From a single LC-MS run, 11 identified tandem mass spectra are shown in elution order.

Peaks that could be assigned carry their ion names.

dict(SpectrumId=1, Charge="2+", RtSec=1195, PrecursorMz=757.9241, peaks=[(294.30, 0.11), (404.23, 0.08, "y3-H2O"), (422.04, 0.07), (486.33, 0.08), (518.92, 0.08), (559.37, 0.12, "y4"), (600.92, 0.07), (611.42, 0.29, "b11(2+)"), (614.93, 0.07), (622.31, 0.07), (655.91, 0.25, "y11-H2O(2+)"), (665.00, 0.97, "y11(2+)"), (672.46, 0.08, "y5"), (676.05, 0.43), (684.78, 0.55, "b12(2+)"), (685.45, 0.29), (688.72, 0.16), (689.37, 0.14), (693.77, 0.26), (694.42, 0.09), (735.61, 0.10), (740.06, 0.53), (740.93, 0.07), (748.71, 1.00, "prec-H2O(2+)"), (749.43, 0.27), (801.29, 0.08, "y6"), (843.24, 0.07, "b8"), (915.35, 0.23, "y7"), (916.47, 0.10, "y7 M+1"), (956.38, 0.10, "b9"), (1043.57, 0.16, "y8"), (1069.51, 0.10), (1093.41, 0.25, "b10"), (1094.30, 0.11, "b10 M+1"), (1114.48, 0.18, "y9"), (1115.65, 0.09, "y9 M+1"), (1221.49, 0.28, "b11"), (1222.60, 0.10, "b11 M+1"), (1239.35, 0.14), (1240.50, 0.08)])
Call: ADTIAKNELHKFK
Confidence: 0.99

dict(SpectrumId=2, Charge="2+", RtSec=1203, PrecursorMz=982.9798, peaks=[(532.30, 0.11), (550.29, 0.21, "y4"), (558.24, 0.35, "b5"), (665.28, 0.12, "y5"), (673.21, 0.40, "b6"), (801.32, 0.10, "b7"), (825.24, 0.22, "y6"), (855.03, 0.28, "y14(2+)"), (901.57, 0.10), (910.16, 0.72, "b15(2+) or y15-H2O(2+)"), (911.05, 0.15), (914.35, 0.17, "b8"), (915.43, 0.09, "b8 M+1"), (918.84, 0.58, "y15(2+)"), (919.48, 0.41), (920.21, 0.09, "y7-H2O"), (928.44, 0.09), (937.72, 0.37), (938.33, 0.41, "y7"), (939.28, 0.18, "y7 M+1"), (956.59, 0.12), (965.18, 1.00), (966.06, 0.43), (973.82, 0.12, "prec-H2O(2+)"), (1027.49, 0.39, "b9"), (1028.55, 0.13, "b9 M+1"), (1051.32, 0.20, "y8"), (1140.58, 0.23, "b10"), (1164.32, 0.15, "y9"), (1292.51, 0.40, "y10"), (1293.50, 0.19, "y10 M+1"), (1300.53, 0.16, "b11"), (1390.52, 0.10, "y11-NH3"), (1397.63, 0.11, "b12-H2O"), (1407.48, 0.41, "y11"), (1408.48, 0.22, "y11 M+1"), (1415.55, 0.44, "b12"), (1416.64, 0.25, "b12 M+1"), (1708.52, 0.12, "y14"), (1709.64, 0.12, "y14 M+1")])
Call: KKGEDDKLILC(+57.02)DEC(+57.02)NK
Confidence: 0.99

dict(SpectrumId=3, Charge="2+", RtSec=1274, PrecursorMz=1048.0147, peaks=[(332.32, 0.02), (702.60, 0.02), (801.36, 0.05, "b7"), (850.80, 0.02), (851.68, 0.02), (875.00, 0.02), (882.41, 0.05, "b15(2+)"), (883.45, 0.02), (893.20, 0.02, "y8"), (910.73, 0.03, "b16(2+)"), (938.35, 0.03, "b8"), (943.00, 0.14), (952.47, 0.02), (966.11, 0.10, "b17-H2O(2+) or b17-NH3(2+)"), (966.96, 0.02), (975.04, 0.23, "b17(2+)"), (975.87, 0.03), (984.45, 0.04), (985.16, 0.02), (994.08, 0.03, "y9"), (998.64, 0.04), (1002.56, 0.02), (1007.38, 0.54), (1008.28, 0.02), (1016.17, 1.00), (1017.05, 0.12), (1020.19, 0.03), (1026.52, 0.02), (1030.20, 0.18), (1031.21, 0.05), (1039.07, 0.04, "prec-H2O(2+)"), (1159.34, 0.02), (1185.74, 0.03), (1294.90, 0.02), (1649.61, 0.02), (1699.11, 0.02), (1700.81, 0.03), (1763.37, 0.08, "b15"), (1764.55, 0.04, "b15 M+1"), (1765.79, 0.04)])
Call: RGQTC(+57.02)VVHYTGM(+15.99)LEDGKK
Confidence: 0.90

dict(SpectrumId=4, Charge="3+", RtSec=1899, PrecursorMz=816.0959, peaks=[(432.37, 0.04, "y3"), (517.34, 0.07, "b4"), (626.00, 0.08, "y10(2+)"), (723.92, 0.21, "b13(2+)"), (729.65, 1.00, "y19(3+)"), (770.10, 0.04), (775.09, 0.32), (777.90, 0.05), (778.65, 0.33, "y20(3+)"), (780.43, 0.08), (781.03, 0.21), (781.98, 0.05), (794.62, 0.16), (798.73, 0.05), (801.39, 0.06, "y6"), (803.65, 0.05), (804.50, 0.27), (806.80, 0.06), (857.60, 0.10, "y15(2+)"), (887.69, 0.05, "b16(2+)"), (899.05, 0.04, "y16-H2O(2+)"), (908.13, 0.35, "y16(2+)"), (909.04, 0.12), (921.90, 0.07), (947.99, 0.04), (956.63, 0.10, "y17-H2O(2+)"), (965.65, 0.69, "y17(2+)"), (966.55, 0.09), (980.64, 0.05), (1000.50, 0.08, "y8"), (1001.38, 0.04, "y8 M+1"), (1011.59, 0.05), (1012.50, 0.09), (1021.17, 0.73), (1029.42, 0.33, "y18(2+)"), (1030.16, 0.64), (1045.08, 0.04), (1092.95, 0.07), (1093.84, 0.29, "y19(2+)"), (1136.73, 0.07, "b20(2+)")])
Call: LFKQDTSSSTTHLAQQLKQER
Confidence: 0.99

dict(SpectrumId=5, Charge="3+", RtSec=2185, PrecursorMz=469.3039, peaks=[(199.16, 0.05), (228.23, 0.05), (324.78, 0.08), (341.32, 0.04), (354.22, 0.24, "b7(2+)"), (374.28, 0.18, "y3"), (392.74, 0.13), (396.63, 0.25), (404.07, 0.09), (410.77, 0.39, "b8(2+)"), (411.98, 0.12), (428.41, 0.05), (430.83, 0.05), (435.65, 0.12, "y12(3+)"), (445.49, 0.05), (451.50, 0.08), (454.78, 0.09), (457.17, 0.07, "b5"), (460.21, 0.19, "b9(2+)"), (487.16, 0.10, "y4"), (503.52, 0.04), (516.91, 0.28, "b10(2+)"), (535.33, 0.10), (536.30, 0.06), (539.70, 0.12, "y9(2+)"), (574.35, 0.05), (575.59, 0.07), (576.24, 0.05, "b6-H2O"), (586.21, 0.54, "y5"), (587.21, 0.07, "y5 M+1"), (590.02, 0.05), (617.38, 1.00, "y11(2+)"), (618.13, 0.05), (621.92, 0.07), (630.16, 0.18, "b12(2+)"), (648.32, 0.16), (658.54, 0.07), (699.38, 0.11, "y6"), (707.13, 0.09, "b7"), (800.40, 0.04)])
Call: TAGVKHLIVLINK
Confidence: 0.99

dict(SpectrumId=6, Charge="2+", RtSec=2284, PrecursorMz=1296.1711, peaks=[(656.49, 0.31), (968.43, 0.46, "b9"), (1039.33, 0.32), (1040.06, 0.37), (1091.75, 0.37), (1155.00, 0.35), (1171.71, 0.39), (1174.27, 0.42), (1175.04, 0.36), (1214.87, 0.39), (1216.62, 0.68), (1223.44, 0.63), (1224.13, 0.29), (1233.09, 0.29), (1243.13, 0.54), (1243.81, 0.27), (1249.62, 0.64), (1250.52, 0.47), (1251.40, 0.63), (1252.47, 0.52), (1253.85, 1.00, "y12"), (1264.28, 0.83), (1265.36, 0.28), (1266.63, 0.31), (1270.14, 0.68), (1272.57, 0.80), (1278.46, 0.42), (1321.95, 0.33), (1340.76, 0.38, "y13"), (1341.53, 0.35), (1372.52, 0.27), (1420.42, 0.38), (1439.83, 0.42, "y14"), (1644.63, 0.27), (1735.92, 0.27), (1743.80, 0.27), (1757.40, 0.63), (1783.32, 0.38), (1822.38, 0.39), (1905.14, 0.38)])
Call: FSTHESAAHAIVSVNGTTIEGHVVK
Confidence: 0.90

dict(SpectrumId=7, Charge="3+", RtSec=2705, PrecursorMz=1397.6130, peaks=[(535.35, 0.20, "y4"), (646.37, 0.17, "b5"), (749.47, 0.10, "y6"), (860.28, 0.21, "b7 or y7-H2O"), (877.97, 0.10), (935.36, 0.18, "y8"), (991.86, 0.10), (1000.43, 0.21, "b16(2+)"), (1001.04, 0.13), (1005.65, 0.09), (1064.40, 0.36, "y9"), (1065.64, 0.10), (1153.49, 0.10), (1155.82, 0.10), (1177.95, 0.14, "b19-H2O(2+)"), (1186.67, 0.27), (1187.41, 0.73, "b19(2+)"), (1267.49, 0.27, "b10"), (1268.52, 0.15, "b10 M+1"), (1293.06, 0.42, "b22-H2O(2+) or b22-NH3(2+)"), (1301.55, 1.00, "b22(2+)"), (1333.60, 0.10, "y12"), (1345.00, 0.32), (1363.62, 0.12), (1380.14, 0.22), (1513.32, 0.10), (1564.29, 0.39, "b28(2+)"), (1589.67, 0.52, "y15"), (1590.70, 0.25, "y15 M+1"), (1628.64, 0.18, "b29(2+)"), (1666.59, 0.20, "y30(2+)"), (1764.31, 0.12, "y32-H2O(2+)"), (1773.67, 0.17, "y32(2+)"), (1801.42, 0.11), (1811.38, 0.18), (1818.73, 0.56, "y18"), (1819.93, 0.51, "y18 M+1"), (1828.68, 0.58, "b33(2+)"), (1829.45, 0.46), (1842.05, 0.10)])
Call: FRKVDVDEYDENKFVDEEDGGDGQAGPDEGEVDSC(+57.02)LR
Confidence: 0.90

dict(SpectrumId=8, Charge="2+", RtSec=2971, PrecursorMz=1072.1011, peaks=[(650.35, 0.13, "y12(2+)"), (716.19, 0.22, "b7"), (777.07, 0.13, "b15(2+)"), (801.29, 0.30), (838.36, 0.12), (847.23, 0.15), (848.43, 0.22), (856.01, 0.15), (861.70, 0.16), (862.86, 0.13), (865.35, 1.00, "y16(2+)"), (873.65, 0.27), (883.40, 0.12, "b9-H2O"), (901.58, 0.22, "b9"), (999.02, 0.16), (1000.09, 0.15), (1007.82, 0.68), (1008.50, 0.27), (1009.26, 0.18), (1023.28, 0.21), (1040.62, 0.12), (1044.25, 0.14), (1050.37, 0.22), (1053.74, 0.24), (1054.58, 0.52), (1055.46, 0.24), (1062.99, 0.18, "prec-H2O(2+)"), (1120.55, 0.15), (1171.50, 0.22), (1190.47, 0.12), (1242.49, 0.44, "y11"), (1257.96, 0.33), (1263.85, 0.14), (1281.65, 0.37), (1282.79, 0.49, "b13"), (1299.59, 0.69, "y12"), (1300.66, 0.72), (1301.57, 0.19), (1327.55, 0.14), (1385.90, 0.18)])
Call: SVLDSTLKGPGNLNRPIFSK
Confidence: 0.90

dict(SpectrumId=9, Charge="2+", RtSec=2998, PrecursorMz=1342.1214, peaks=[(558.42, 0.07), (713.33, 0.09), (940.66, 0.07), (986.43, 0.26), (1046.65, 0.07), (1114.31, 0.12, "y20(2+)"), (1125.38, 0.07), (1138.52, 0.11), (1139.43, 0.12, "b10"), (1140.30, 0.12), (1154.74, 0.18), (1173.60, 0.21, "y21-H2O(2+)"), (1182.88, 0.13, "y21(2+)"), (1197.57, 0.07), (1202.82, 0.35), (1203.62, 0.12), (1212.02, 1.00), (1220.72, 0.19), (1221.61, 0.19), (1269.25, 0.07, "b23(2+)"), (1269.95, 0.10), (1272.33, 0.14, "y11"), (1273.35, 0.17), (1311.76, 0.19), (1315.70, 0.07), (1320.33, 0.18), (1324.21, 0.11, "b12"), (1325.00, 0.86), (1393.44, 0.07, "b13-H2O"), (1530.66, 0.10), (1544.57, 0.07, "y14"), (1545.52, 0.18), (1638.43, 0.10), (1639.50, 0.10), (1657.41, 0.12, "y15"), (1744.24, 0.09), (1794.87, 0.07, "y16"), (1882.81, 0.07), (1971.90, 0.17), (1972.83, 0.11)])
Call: ATFHTPFSHLGQSPEGC(+57.02)SSYTFPK
Confidence: 0.90

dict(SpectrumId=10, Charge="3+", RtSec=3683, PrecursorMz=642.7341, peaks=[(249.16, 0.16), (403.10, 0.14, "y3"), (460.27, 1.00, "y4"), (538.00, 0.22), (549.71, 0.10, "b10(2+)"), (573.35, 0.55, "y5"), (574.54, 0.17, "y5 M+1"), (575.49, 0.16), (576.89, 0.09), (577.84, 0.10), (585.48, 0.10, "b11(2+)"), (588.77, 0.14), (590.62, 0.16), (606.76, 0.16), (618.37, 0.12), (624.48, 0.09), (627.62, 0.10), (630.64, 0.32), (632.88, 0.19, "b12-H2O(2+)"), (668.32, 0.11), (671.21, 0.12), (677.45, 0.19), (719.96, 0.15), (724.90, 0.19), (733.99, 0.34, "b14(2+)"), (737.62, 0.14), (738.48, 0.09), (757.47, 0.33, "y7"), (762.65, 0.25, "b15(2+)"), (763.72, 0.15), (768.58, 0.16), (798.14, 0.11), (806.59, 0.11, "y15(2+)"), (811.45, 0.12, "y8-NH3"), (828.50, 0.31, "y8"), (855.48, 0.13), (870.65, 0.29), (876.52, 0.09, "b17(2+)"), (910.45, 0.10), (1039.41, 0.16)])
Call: LNSIKKLSTIALALGVER
Confidence: 0.90

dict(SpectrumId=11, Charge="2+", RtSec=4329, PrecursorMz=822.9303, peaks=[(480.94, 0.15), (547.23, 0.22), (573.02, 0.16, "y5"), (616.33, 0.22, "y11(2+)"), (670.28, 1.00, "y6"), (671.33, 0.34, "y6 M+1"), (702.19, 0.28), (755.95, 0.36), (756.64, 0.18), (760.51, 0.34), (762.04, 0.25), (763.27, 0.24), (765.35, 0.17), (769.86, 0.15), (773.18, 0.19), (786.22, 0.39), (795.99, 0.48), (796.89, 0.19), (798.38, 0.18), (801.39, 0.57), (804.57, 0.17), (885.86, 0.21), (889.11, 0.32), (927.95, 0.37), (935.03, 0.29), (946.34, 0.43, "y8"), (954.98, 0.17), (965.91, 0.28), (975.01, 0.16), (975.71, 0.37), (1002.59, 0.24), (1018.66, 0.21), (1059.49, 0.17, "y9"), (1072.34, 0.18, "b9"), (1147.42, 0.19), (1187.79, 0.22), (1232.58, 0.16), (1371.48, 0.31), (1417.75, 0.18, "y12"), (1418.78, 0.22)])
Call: VKWGDIEFPPPFGR
Confidence: 0.90

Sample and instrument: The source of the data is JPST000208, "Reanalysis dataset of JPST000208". The sample originates from Homo sapiens. Conditions of this sample: material: cultured cells; health: colorectal cancer; mixed cell lines: SW480 (non-metastatic) and SW620 (metastatic). Digestion of the proteins employed trypsin. Acquisition instrument: LTQ Orbitrap Velos. Low-resolution MS/MS; allow 0.5 m/z on fragment masses.